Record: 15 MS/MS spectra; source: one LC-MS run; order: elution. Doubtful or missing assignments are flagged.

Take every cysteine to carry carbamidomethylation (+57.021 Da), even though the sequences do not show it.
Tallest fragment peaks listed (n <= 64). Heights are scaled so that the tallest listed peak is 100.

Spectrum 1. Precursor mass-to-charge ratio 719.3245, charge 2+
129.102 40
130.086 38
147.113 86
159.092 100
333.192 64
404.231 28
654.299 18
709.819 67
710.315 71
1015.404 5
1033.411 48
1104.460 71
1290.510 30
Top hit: ETGGGRESGSDAWK as its M+1 isotope
Assignment confidence: 90%
Runners-up: n/a
Protein: aldehyde dehydrogenase (NAD(+)) (amaB, Q88CC3)
Explained peaks:
| m/z | ion |
|---|---|
| 129.102 | y1-H2O |
| 130.086 | y1-NH3 |
| 147.113 | y1 |
| 159.092 | immonium W |
| 333.192 | y2 |
| 404.231 | y3 |
| 654.299 | y13²⁺ |
| 709.819 | prec-H2O²⁺ |
| 710.315 | prec-NH3²⁺ |
| 1015.404 | b11-H2O |
| 1033.411 | b11 |
| 1104.460 | b12 |
| 1290.510 | b13 |

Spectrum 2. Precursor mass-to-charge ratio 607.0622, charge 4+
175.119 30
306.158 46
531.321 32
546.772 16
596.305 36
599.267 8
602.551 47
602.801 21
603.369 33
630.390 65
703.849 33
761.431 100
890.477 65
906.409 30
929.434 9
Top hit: CGHRPNKEIVSQQEMVDRIK as its M+1 isotope
Assignment confidence: 90%
Runners-up: n/a
Protein: 2-methylisocitrate lyase (prpB, Q88KF6)
Explained peaks:
| m/z | ion |
|---|---|
| 531.321 | y4 |
| 546.772 | b9²⁺ |
| 596.305 | b10²⁺ |
| 602.551 | prec-NH3⁴⁺ |
| 602.801 | prec-NH3⁴⁺ iso1 |
| 630.390 | y5 |
| 703.849 | b12²⁺ |
| 761.431 | y6 |
| 890.477 | y7 |

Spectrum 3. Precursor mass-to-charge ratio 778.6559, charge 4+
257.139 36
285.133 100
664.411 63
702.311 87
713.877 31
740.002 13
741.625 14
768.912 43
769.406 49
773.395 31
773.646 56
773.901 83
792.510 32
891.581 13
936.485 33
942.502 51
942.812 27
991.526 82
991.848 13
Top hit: HFQQQDGEGTPDRTLHEQLVKPLHGLK as its M+3 isotope
Assignment confidence: 55%
Runners-up: n/a
Explained peaks:
| m/z | ion |
|---|---|
| 257.139 | a2 |
| 285.133 | b2 |
| 664.411 | y6 |
| 702.311 | b18³⁺ |
| 740.002 | b19³⁺ |
| 773.395 | prec-H2O⁴⁺ |
| 773.646 | prec-NH3⁴⁺ |
| 773.901 | prec-NH3⁴⁺ iso1 |
| 792.510 | y7 |
| 891.581 | y8 |

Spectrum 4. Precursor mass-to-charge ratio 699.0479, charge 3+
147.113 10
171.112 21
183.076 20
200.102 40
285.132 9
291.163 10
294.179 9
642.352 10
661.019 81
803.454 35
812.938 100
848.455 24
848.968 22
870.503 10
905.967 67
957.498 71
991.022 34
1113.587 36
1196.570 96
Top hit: IGIDAPKDVQVHREEIFK as its M+1 isotope
Assignment confidence: 90%
Runners-up: n/a
Protein: Translational regulator CsrA (csrA, Q88G93)
Explained peaks:
| m/z | ion |
|---|---|
| 147.113 | y1 |
| 171.112 | b2 |
| 294.179 | y2 |
| 661.019 | y17³⁺ |
| 812.938 | y13²⁺ |
| 848.455 | y14²⁺ |
| 905.967 | y15²⁺ |
| 991.022 | y17²⁺ |

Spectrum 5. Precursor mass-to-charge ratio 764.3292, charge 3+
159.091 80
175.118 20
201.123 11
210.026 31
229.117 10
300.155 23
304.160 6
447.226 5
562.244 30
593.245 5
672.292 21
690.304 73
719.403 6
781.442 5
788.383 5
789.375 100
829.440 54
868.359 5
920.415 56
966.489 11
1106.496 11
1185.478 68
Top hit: MGEVHDGAATTDWMVQEQ(deam)ER
Assignment confidence: 85%
Runners-up: n/a
Protein: Elongation factor G 1 (fusA, Q88QN8)
Explained peaks:
| m/z | ion |
|---|---|
| 159.091 | immonium W |
| 175.118 | y1 |
| 201.123 | internal EV-CO |
| 229.117 | internal EV |
| 304.160 | y2 |
| 562.244 | y4 |
| 593.245 | b12²⁺ |
| 672.292 | y5-H2O |
| 690.304 | y5 |
| 789.375 | y6 |
| 868.359 | b9 |
| 920.415 | y7 |
| 1106.496 | y8 |
| 1185.478 | b12 |

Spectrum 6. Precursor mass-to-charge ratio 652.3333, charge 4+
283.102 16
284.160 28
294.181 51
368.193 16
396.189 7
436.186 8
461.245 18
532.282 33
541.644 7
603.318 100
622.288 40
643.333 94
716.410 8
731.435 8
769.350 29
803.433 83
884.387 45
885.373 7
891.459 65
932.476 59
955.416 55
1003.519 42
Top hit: TPGNIAAIRPM(ox)KDGVIADFSVCEK as its M+1 isotope
Assignment confidence: 85%
Runners-up: n/a
Protein: Cell shape-determining protein MreB (mreB, Q88PB7)
Explained peaks:
| m/z | ion |
|---|---|
| 436.186 | y3 |
| 461.245 | b13³⁺ |
| 622.288 | y5 |
| 769.350 | y6 |
| 884.387 | y7 |
| 955.416 | y8 |

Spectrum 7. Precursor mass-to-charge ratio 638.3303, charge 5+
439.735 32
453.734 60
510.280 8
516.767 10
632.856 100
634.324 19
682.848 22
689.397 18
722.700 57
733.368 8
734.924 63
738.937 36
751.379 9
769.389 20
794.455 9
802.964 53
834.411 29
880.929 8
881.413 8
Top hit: SWRLPEHLSAAIANHHNALAVFRDESSR as its M+3 isotope
Assignment confidence: 30%
Runners-up: SWRLPEHLSAAIANHHNALAVFRDDTSR as its M+3 isotope (prob. 30%)
Explained peaks for the first candidate:
| m/z | ion |
|---|---|
| 453.734 | b7²⁺ |
| 510.280 | b8²⁺ |
| 634.324 | prec-NH3⁵⁺ |
| 682.848 | y12²⁺ |
| 722.700 | y20³⁺ |
| 751.379 | y13²⁺ |
| 769.389 | b6 |

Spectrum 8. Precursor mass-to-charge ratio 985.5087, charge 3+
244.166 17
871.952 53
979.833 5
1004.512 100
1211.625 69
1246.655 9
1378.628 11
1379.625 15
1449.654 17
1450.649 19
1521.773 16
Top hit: LIEVNRELEDPNVWNKPEYAQALGR as its M+1 isotope
Assignment confidence: 60%
Runners-up: n/a
Explained peaks:
| m/z | ion |
|---|---|
| 871.952 | y15²⁺ |
| 1004.512 | y9 |
| 1211.625 | b10 |
| 1246.655 | y11 |
| 1521.773 | b13 |

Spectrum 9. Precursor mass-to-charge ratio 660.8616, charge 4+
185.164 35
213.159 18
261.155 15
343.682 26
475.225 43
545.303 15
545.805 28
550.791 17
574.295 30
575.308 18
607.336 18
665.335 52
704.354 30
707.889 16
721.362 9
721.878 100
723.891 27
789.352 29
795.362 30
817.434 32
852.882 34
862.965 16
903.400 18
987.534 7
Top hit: RADFILYHQANLPIAVIEAKDNK as its M+1 isotope
Assignment confidence: 90%
Runners-up: n/a
Protein: Type I restriction enzyme EcoAI R protein (hsdR, Q88DS9)
Explained peaks:
| m/z | ion |
|---|---|
| 185.164 | internal VI-CO |
| 213.159 | internal VI |
| 261.155 | y2 |
| 343.682 | y6-H2O²⁺ |
| 575.308 | y5 |
| 665.335 | b11²⁺ |
| 704.354 | y6 |
| 721.878 | b12²⁺ |
| 817.434 | y7 |
| 987.534 | y9 |

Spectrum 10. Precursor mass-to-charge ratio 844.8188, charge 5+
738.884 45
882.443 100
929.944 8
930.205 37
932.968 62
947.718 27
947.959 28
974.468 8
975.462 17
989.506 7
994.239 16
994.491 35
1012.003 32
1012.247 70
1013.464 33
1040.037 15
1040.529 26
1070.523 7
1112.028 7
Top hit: KQFDPLTGSPLTHEACDQLTITPNSGTLTAEQFDEKVK as its M+3 isotope
Assignment confidence: 50%
Runners-up: KQ(deam)FDPLTGSPLTHEACDQLTITPNSGTLTAEQFDEKVK as its M+2 isotope (prob. 10%)
Explained peaks for the first candidate:
| m/z | ion |
|---|---|
| 882.443 | y16²⁺ |
| 932.968 | y17²⁺ |
| 989.506 | y18²⁺ |
| 1013.464 | b18²⁺ |
| 1040.037 | y19²⁺ |
| 1112.028 | b20-NH3²⁺ |

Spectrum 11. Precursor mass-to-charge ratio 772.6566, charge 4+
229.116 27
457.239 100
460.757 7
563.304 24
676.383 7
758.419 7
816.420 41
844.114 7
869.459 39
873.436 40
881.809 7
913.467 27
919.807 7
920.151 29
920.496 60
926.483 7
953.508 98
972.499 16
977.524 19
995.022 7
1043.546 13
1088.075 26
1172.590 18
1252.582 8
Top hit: DITDLADKLLHNPERIEVTPPNTTVER as its M+1 isotope
Assignment confidence: 85%
Runners-up: DITDLADKLLHN(deam)PERIEVTPPNTTVER (prob. 5%)
Protein: ATP-dependent RNA helicase RhlE (rhlE, Q88D48)
Explained peaks for the first candidate:
| m/z | ion |
|---|---|
| 229.116 | b2 |
| 457.239 | y8²⁺ |
| 816.420 | y7 |
| 869.459 | y15²⁺ |
| 913.467 | y8 |
| 919.807 | y24³⁺ |
| 926.483 | y16²⁺ |
| 953.508 | y25³⁺ |
| 995.022 | y17²⁺ |

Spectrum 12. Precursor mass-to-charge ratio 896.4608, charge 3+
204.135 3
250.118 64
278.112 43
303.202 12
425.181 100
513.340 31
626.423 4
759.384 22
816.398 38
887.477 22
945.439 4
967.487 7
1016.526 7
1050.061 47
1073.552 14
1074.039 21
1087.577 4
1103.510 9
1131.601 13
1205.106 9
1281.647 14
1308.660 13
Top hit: NYFYPDLPKGYQISQMDLPIVGK as its M+1 isotope
Assignment confidence: 90%
Runners-up: n/a
Protein: Aspartyl/glutamyl-tRNA(Asn/Gln) amidotransferase subunit B (gatB, Q88PC0)
Explained peaks:
| m/z | ion |
|---|---|
| 204.135 | y2 |
| 250.118 | a2 |
| 278.112 | b2 |
| 303.202 | y3 |
| 425.181 | b3 |
| 513.340 | y5 |
| 626.423 | y6 |
| 887.477 | y16²⁺ |
| 1050.061 | y19²⁺ |
| 1087.577 | y10 |
| 1131.601 | y20²⁺ |
| 1205.106 | y21²⁺ |

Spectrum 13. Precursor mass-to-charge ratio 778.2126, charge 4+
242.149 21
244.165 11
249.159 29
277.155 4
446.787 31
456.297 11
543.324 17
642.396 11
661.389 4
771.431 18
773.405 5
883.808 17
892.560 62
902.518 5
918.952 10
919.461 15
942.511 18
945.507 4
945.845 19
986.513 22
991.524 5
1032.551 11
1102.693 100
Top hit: YLGELLQGLPRPALLGQSVPLPVLLVHSK as its M+2 isotope
Assignment confidence: 50%
Runners-up: n/a
Explained peaks:
| m/z | ion |
|---|---|
| 242.149 | internal LQ |
| 249.159 | a2 |
| 277.155 | b2 |
| 446.787 | y8²⁺ |
| 892.560 | y8 |
| 1102.693 | y10 |

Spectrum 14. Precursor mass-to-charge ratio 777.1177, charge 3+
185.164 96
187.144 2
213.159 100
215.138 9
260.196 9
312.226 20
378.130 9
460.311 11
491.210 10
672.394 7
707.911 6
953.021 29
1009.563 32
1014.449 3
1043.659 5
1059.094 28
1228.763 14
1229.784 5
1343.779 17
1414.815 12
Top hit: VLVIDDFLAN(deam)GKASQALISIIK
Assignment confidence: 90%
Runners-up: n/a
Protein: Xanthine phosphoribosyltransferase (xpt, Q88CB6)
Explained peaks:
| m/z | ion |
|---|---|
| 185.164 | a2 |
| 187.144 | y3²⁺ |
| 213.159 | b2 |
| 260.196 | y2 |
| 312.226 | b3 |
| 378.130 | internal DDF |
| 460.311 | y4 |
| 491.210 | internal IDDF |
| 672.394 | y13²⁺ |
| 707.911 | y14²⁺ |
| 953.021 | y18²⁺ |
| 1009.563 | y19²⁺ |
| 1043.659 | y10 |
| 1059.094 | y20²⁺ |
| 1228.763 | y12 |
| 1343.779 | y13 |
| 1414.815 | y14 |

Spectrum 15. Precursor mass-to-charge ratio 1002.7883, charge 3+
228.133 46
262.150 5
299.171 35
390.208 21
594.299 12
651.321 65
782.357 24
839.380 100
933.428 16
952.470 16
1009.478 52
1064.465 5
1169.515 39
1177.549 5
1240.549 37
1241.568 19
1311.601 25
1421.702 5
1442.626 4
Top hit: NIAYGEADVMIAGGAEMAACGLGMGGFGASR as its M+2 isotope
Assignment confidence: 98%
Runners-up: n/a
Protein: 3-oxoacyl-[acyl-carrier-protein] synthase 2 (fabF, Q88LL4)
Explained peaks:
| m/z | ion |
|---|---|
| 228.133 | b2 |
| 262.150 | y2 |
| 299.171 | b3 |
| 390.208 | y4 |
| 594.299 | y6 |
| 651.321 | y7 |
| 782.357 | y8 |
| 839.380 | y9 |
| 933.428 | b9 |
| 952.470 | y10 |
| 1009.478 | y11 |
| 1064.465 | b10 |
| 1169.515 | y12 |
| 1177.549 | b11 |
| 1240.549 | y13 |
| 1311.601 | y14 |
| 1442.626 | y15 |

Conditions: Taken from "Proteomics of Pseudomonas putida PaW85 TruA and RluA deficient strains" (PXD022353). The biological source of the sample is Pseudomonas putida KT2440. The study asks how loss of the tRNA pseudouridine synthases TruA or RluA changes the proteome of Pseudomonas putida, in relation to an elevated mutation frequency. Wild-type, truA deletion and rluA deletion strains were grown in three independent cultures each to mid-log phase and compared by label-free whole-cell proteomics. The sample: strain: PaW85 (KT2440 isogenic); material: whole cells; genotype: rluA deletion; medium: M9 glucose + casamino acids; time: mid-log phase. The protein sample was treated with trypsin for digestion. MS used: LTQ Orbitrap XL.